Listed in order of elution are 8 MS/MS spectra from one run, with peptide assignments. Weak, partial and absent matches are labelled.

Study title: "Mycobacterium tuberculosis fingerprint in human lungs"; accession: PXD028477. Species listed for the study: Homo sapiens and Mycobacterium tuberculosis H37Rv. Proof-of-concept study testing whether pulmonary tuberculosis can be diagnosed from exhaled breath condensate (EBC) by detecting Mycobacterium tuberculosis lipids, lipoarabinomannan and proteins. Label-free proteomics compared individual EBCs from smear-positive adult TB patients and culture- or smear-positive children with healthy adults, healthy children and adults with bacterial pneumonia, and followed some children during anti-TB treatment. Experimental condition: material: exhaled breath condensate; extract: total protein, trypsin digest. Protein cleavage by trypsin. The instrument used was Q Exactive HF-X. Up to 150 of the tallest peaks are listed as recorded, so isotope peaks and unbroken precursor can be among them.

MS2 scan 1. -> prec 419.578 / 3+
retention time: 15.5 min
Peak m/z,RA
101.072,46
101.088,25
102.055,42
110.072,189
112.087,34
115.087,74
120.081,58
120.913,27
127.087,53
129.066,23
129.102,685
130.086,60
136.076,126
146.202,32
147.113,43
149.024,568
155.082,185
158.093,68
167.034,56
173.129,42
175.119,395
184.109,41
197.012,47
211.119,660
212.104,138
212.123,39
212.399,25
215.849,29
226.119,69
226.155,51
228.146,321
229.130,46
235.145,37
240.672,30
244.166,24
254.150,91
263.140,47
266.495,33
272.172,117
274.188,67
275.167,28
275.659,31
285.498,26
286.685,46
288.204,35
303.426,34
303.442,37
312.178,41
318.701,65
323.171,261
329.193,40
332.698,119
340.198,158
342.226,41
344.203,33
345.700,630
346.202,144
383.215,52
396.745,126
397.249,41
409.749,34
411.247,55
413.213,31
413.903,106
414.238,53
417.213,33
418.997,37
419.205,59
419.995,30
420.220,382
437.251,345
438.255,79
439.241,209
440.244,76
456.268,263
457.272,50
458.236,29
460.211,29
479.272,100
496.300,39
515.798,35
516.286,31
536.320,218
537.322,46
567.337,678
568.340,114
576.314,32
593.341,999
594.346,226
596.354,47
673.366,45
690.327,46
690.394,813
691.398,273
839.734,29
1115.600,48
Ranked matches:
1) ARPNKPGVYVR: 99%
Modifications: none
Protein: Plasminogen (PLG, P00747)
Neutral mass: 1255.712 Da
Annotation: y1 (175.119), y2 (274.188), y3 (437.251), y4 (536.320), y5 (593.341), y6 (690.394), y6^2 (345.700), y7^2 (409.749), b2 (228.146), b4 (439.241), b5 (567.337), b6^2 (332.698), y1-NH3 (158.093), y5-NH3 (576.314), y6-NH3 (673.366), b2-NH3 (211.119), b5-H2O^2 (275.167), b5-NH3^2 (275.659), a4 (411.247), p-NH3^3 (413.903), PG-CO internal (127.087), PG internal (155.082), PN-CO internal (184.109), PN internal (212.104), KP internal (226.155), VY-CO internal (235.145), PGV internal (254.150), VY internal (263.140), PNK internal (340.198), PGVY internal (417.213), RPNK internal (496.300), PGVYV internal (516.286), imm(R-NH3) (112.087), imm(Y) (136.076), b2-NH3 isotope (212.123), y6^2 isotope (346.202), p-NH3^3 isotope (414.238), y3 isotope (438.255), b4 isotope (440.244), y4 isotope (537.322), b5 isotope (568.340), y5 isotope (594.346), y6 isotope (691.398)

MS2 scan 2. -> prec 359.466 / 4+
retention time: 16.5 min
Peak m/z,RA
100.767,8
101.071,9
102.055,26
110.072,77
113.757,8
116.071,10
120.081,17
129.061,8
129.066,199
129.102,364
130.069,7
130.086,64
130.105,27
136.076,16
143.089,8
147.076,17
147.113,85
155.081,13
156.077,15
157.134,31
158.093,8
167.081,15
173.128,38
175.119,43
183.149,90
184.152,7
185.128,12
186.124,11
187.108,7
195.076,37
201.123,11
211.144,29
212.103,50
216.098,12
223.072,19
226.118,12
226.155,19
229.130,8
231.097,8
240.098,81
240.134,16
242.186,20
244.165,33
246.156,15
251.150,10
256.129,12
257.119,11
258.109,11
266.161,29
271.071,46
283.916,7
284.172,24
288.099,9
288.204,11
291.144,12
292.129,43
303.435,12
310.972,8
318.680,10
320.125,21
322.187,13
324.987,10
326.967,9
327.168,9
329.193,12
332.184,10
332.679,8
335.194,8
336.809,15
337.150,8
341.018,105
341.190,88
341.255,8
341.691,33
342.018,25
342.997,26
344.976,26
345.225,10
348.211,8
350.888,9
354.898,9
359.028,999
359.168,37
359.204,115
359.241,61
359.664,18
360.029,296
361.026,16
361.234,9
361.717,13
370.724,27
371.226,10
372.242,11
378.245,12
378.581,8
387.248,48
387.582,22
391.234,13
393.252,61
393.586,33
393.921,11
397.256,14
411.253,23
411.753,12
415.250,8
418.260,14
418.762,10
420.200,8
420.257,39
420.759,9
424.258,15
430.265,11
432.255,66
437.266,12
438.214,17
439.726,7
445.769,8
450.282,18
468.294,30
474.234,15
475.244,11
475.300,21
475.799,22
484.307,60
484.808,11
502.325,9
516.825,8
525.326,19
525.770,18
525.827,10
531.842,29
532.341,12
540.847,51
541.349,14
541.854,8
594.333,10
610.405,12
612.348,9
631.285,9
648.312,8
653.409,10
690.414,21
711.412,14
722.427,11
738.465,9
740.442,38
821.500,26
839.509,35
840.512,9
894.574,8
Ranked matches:
1) EQPLKVSK(cam)ALHK: 75%
Neutral mass: 1433.835 Da
Annotation: y1 (147.113), y2 (284.172), y3 (397.256), y4 (468.294), y5 (653.409), y6 (740.442), y6^2 (370.724), y7 (839.509), y7^2 (420.257), y8^2 (484.307), y9^2 (540.847), y10^3 (393.252), b2 (258.109), b6^2 (348.211), y1-H2O (129.102), y1-NH3 (130.086), y2-H2O (266.161), y4-H2O (450.282), y6-H2O (722.427), y6-H2O^2 (361.717), y7-H2O (821.500), y7-H2O^2 (411.253), y8-H2O^2 (475.300), y9-H2O^2 (531.842), b2-H2O (240.098), b3-H2O (337.150), a1 (102.055), a3 (327.168), ALH internal (322.187), LKV internal (341.255), imm(Q) (101.071), imm(H) (110.072), y1-H2O isotope (130.105), y6^2 isotope (371.226), y10^3 isotope (393.586), y10^3 2nd isotope (393.921), y7-H2O^2 isotope (411.753), y7^2 isotope (420.759), y8-H2O^2 isotope (475.799), y8^2 isotope (484.808), y9-H2O^2 isotope (532.341), y9^2 isotope (541.349), y9^2 2nd isotope (541.854), y7 isotope (840.512)

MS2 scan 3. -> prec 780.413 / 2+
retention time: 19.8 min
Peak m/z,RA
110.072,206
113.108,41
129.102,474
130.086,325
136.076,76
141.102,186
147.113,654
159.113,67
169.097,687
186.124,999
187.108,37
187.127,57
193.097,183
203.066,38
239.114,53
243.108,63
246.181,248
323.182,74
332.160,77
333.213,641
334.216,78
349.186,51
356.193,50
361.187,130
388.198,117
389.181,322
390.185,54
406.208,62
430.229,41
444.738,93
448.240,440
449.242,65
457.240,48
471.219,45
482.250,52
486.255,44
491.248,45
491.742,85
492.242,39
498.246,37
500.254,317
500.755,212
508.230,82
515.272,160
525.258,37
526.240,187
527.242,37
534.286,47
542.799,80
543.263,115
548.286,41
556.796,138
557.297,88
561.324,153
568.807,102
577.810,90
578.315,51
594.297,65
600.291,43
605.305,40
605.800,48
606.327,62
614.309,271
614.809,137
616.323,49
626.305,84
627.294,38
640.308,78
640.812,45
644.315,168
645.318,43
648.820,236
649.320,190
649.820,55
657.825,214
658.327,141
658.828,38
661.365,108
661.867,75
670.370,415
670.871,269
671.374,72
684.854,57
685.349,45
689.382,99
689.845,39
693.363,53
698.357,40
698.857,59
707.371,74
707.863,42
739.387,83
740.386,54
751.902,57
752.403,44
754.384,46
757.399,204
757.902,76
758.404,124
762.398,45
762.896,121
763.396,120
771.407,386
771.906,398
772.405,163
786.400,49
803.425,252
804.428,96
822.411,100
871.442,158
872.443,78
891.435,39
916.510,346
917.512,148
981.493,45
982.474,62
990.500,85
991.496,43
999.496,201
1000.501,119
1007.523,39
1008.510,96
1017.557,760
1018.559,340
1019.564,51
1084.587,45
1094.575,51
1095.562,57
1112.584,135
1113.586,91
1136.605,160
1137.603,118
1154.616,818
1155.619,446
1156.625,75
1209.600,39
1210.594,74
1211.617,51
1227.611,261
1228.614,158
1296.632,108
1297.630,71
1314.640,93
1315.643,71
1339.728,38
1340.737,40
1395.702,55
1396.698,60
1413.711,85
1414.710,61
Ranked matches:
1) GYK(cam)HTLNQIDSVK: 75%
Neutral mass: 1558.811 Da
Annotation: y1 (147.113), y2 (246.181), y3 (333.213), y4 (448.240), y5 (561.324), y6 (689.382), y7 (803.425), y8 (916.510), y9 (1017.557), y10 (1154.616), y10^2 (577.810), y11 (1339.728), y11^2 (670.370), y12^2 (751.902), b3 (406.208), b4 (543.263), b5 (644.315), b6 (757.399), b7 (871.442), b8 (999.496), b8^2 (500.254), b9 (1112.584), b9^2 (556.796), b10 (1227.611), b10^2 (614.309), b11 (1314.640), b11^2 (657.825), b12 (1413.711), y1-H2O (129.102), y1-NH3 (130.086), y4-H2O (430.229), y7-NH3 (786.400), y10-H2O (1136.605), y10-H2O^2 (568.807), y11-H2O^2 (661.365), b3-H2O (388.198), b3-NH3 (389.181), b4-H2O (525.258), b4-NH3 (526.240), b5-H2O (626.305), b5-NH3 (627.294), b6-H2O (739.387), b8-H2O (981.493), b8-NH3 (982.474), b8-H2O^2 (491.248), b8-NH3^2 (491.742), b9-H2O (1094.575), b9-NH3 (1095.562), b9-NH3^2 (548.286), b10-H2O (1209.600), b10-NH3 (1210.594), b10-H2O^2 (605.305), b10-NH3^2 (605.800), b11-H2O (1296.632), b11-H2O^2 (648.820), b12-H2O (1395.702), b12-H2O^2 (698.357), a2 (193.097), a4 (515.272), a5 (616.323), a9 (1084.587), p-H2O^2 (771.407), p-NH3^2 (771.906), SV-CO internal (159.113), SV-H2O internal (169.097), SV internal (187.108), DS internal (203.066), HT internal (239.114), NQ internal (243.108), K(cam)H internal (323.182), YK(cam) internal (349.186), LNQ internal (356.193), TLNQ internal (457.240), NQID internal (471.219), imm(H) (110.072), imm(Y) (136.076), y3 isotope (334.216), b3-NH3 isotope (390.185), y4 isotope (449.242), b8-NH3^2 isotope (492.242), b8^2 isotope (500.755), b4-NH3 isotope (527.242), b9^2 isotope (557.297), y10^2 isotope (578.315), b10^2 isotope (614.809), b5 isotope (645.318), b11-H2O^2 isotope (649.320), b11-H2O^2 2nd isotope (649.820), b11^2 isotope (658.327), b11^2 2nd isotope (658.828), y11-H2O^2 isotope (661.867), y11^2 isotope (670.871), y11^2 2nd isotope (671.374), b12-H2O^2 isotope (698.857), b6-H2O isotope (740.386), y12^2 isotope (752.403), b6 isotope (758.404), p-NH3^2 isotope (772.405), y7 isotope (804.428), b7 isotope (872.443), y8 isotope (917.512), b8 isotope (1000.501), y9 isotope (1018.559), y9 2nd isotope (1019.564), b9 isotope (1113.586), y10-H2O isotope (1137.603), y10 isotope (1155.619), y10 2nd isotope (1156.625), b10 isotope (1228.614), b11-H2O isotope (1297.630), b11 isotope (1315.643), y11 isotope (1340.737), b12-H2O isotope (1396.698), b12 isotope (1414.710)

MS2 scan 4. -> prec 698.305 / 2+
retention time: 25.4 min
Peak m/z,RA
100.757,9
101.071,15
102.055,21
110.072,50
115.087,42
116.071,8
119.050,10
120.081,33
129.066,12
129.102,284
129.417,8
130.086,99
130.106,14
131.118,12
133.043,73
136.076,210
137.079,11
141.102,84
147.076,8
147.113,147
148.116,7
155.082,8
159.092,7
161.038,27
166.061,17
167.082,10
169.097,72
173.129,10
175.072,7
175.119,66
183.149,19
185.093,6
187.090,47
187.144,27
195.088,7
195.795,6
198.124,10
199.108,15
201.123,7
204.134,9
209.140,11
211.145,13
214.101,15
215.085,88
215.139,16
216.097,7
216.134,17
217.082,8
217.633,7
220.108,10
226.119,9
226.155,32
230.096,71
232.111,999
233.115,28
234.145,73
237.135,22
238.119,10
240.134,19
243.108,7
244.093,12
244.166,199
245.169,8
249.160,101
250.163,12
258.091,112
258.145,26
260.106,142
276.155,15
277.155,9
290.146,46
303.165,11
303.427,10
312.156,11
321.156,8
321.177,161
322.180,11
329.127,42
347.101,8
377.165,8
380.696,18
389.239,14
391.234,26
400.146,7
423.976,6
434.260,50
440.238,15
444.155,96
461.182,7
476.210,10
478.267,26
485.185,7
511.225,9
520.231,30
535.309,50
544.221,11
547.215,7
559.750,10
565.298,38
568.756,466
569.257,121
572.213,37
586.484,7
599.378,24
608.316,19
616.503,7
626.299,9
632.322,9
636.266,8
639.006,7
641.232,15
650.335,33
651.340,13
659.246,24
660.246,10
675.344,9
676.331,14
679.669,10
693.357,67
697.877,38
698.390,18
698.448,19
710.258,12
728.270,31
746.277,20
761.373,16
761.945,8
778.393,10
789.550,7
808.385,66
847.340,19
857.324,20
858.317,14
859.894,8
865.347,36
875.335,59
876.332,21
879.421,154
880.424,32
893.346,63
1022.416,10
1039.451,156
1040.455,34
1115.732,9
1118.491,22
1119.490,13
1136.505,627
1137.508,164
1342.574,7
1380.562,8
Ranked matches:
1) C(cam)VPC(cam)ADQSSFPK: 99%
Modifications: carbamidomethylation on C1 and carbamidomethylation on C4
Protein: Serotransferrin (TF, Q29443)
Neutral mass: 1394.595 Da
Annotation: y1 (147.113), y2 (244.166), y3 (391.234), y4 (478.267), y5 (565.298), y6 (693.357), y7 (808.385), y8 (879.421), y9 (1039.451), y9^2 (520.231), y10 (1136.505), y10^2 (568.756), b2 (260.106), y1-H2O (129.102), y1-NH3 (130.086), y2-H2O (226.155), y6-H2O (675.344), y6-NH3 (676.331), y9-NH3 (1022.416), y9-H2O^2 (511.225), y10-H2O (1118.491), y10-H2O^2 (559.750), a1 (133.043), a2 (232.111), SS-CO internal (147.076), SS internal (175.072), QS internal (216.097), PC(cam)-CO internal (230.096), DQ internal (244.093), PC(cam) internal (258.091), PC(cam)A internal (329.127), C(cam)AD internal (347.101), PC(cam)AD internal (444.155), PC(cam)ADQ internal (572.213), PC(cam)ADQS internal (659.246), imm(Q) (101.071), imm(F) (120.081), y1-H2O isotope (130.106), y1 isotope (148.116), a2 isotope (233.115), y2 isotope (245.169), y10^2 isotope (569.257), PC(cam)ADQS internal isotope (660.246), y8 isotope (880.424), y9 isotope (1040.455), y10-H2O isotope (1119.490), y10 isotope (1137.508)

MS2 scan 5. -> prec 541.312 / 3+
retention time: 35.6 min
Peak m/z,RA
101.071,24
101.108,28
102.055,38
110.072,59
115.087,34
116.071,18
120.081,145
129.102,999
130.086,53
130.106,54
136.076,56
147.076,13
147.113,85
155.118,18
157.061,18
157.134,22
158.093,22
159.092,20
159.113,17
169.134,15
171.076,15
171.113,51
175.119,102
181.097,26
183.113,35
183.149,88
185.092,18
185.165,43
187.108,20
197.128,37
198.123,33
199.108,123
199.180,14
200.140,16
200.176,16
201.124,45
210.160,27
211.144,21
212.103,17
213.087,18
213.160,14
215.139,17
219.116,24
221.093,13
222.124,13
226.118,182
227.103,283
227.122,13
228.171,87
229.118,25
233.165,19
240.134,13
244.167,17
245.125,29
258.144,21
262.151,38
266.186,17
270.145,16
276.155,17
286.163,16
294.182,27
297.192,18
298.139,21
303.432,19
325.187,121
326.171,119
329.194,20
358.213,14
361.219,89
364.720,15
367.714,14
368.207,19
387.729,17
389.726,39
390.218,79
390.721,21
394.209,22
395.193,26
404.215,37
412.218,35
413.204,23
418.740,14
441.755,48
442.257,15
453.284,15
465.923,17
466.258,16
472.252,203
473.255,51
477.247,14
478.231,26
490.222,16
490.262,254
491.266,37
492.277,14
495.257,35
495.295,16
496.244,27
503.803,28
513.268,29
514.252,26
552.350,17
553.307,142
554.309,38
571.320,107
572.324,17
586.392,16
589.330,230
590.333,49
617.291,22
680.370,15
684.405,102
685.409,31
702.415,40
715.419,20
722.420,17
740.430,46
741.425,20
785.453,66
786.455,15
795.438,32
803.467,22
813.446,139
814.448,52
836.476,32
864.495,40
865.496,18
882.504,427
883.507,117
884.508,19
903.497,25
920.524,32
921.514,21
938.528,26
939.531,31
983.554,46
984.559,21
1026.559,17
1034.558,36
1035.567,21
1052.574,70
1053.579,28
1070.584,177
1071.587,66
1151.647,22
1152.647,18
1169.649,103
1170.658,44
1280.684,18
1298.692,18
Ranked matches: no confident match
Neutral mass: 1620.914 Da

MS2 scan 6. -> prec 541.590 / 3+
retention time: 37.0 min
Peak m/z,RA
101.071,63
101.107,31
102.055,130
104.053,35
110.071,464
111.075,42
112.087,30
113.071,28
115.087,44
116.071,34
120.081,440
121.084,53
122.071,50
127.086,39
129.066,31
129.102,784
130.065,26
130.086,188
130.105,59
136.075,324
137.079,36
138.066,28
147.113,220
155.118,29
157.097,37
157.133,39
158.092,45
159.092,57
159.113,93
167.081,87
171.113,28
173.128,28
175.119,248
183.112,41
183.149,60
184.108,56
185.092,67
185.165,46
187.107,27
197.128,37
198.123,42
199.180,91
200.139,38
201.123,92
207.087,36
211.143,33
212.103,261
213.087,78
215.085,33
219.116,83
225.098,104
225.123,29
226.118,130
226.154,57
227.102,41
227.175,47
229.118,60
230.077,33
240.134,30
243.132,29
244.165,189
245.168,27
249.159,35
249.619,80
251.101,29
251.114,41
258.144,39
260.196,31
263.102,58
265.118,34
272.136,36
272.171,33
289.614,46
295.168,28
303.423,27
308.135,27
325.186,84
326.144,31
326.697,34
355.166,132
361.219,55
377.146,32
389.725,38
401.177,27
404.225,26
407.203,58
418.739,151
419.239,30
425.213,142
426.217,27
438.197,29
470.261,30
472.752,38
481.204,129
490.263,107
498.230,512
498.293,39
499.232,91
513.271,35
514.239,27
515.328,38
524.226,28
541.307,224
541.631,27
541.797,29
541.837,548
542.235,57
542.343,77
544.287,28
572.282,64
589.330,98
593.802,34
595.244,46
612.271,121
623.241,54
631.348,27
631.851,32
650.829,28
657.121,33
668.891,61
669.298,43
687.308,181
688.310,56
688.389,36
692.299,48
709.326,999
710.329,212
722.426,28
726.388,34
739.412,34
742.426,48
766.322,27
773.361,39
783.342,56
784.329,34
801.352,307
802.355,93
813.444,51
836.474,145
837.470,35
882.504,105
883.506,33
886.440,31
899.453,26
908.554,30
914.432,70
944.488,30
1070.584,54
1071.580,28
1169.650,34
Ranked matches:
1) HSTVFDNLPNPED(-h2o)R: 75%
2) HSTVFDNLPNPE(-h2o)DR: 10%
Same sequence; the site is what is uncertain.
Protein: Serotransferrin (TF, Q29443)
Neutral mass: 1621.748 Da
Annotation, taking the likeliest candidate: y1 (175.119), y2 (272.136), y3 (401.177), y4 (498.230), y4^2 (249.619), y5 (612.271), y6 (709.326), y6^2 (355.166), b2 (225.098), b3 (326.144), b4 (425.213), b5 (572.282), b6 (687.308), b7 (801.352), b8 (914.432), y1-NH3 (158.092), y4-NH3 (481.204), y5-NH3 (595.244), y6-NH3 (692.299), b2-H2O (207.087), b3-H2O (308.135), b4-H2O (407.203), b6-H2O (669.298), b7-H2O (783.342), b7-NH3 (784.329), a5 (544.287), a7 (773.361), a8 (886.440), TV-CO internal (173.128), TV-H2O internal (183.112), LP-CO internal (183.149), PN-CO internal (184.108), TV internal (201.123), LP internal (211.143), PN internal (212.103), PE internal (227.102), DN internal (230.077), FD internal (263.102), NLP internal (325.186), FDN internal (377.146), PNPE internal (438.197), imm(E) (102.055), imm(H) (110.071), imm(R-NH3) (112.087), imm(F) (120.081), imm(H) isotope (111.075), imm(F) isotope (121.084), b4 isotope (426.217), y4 isotope (499.232), b6 isotope (688.310), y6 isotope (710.329), b7 isotope (802.355)

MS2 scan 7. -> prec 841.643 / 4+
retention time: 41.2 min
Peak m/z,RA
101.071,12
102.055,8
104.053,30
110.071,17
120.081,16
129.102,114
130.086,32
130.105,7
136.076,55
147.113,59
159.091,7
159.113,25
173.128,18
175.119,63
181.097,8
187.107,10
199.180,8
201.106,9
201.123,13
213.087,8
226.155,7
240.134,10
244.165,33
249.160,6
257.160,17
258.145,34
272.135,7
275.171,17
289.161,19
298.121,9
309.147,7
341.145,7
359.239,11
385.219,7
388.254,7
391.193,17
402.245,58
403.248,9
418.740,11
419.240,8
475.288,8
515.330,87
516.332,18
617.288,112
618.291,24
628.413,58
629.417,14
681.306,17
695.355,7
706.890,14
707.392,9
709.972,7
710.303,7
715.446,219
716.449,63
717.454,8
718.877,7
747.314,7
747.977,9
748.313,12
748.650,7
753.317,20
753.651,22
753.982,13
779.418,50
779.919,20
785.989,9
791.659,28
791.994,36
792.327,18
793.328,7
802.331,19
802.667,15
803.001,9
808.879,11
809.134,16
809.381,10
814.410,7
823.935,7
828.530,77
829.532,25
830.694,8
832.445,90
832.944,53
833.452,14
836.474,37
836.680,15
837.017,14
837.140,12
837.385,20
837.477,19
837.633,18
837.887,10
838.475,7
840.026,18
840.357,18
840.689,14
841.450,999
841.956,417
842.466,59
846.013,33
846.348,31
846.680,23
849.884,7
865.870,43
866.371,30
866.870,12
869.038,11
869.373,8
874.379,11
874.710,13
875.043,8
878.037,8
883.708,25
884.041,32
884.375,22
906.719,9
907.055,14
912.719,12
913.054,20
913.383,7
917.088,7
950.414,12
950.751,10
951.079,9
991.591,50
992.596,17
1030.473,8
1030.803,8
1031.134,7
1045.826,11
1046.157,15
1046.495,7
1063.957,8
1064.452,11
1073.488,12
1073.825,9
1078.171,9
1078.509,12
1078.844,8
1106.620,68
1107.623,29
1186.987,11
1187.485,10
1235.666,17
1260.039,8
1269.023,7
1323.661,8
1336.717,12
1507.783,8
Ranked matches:
1) VGTRC(cys)C(cam)TKPESERM(ox)PC(cam)TEDYLSLILNR: 30%
Neutral mass: 3362.543 Da
Annotation: y1 (175.119), y2 (289.161), y3 (402.245), y4 (515.330), y5 (628.413), y6 (715.446), y7 (828.530), y8 (991.591), y9 (1106.620), y10 (1235.666), y11 (1336.717), b3 (258.145), b18^3 (753.317), b19^2 (1186.987), b19^3 (791.659), b20^3 (846.013), b21^3 (883.708), b22^3 (912.719), b23^3 (950.414), y2-NH3 (272.135), y3-NH3 (385.219), b3-H2O (240.134), a2 (129.102), p-H2O^4 (837.140), p-NH3^4 (837.385), LS-CO internal (173.128), LS internal (201.123), KP internal (226.155), imm(E) (102.055), imm(M) (104.053), imm(Y) (136.076), a2 isotope (130.105), y3 isotope (403.248), y4 isotope (516.332), y5 isotope (629.417), y6 isotope (716.449), y6 2nd isotope (717.454), b18^3 isotope (753.651), b18^3 2nd isotope (753.982), b19^3 isotope (791.994), b19^3 2nd isotope (792.327), y7 isotope (829.532), p-NH3^4 isotope (837.633), p-NH3^4 2nd isotope (837.887), b20^3 isotope (846.348), b20^3 2nd isotope (846.680), b21^3 isotope (884.041), b21^3 2nd isotope (884.375), b22^3 isotope (913.054), b22^3 2nd isotope (913.383), b23^3 isotope (950.751), b23^3 2nd isotope (951.079), y8 isotope (992.596), y9 isotope (1107.623), b19^2 isotope (1187.485)

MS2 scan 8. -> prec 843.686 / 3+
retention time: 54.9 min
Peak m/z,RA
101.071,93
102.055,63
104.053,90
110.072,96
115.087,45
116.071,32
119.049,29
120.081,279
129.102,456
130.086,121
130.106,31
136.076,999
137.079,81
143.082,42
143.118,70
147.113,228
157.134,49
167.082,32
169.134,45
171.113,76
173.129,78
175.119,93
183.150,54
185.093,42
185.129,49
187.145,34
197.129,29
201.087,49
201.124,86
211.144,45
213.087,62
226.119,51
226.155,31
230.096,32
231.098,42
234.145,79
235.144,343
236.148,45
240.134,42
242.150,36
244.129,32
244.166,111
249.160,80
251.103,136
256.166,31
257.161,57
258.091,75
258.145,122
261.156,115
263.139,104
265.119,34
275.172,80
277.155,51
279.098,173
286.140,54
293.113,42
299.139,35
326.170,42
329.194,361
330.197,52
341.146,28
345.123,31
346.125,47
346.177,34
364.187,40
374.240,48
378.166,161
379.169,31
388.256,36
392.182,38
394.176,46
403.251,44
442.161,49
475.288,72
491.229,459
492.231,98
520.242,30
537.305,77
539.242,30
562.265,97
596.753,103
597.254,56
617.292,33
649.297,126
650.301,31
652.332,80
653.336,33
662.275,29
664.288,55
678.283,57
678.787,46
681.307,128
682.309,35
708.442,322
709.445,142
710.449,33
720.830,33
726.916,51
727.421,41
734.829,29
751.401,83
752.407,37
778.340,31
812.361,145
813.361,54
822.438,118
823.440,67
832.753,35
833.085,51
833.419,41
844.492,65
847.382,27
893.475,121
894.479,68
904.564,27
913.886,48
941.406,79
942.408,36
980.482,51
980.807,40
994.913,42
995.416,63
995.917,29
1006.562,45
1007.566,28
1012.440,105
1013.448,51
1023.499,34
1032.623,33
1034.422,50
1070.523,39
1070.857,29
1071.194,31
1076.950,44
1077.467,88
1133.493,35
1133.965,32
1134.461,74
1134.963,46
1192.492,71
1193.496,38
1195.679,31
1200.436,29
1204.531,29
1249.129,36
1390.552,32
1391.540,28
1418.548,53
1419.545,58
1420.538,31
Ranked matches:
1) VYDYYETDEFAVAEYSAPC(cam)SK, carrying a sodium ion in place of a proton (+21.982 Da) at an undetermined site: 90%
Protein: Alpha-2-macroglobulin (A2M, Q7SIH1)
Neutral mass: 2528.036 Da
Annotation: y1 (147.113), y2 (234.145), y3 (394.176), y4 (491.229), y5 (562.265), y6 (649.297), y7 (812.361), y8 (941.406), y9 (1012.440), y17^2 (994.913), y19^2 (1133.965), b2 (263.139), b3 (378.166), b9 (1200.436), b11 (1418.548), y1-H2O (129.102), y1-NH3 (130.086), y9-NH3 (995.416), y13-H2O^2 (720.830), y14-H2O^2 (778.340), a2 (235.144), a11 (1390.552), AVA internal (242.150), PC(cam)S internal (345.123), TDE internal (346.125), YDY internal (442.161), imm(E) (102.055), imm(F) (120.081), imm(Y) (136.076), y1-H2O isotope (130.106), imm(Y) isotope (137.079), a2 isotope (236.148), b3 isotope (379.169), y4 isotope (492.231), y6 isotope (650.301), y7 isotope (813.361), y8 isotope (942.408), y9 isotope (1013.448), y19^2 isotope (1134.461), y19^2 2nd isotope (1134.963), b11 isotope (1419.545), b11 2nd isotope (1420.538)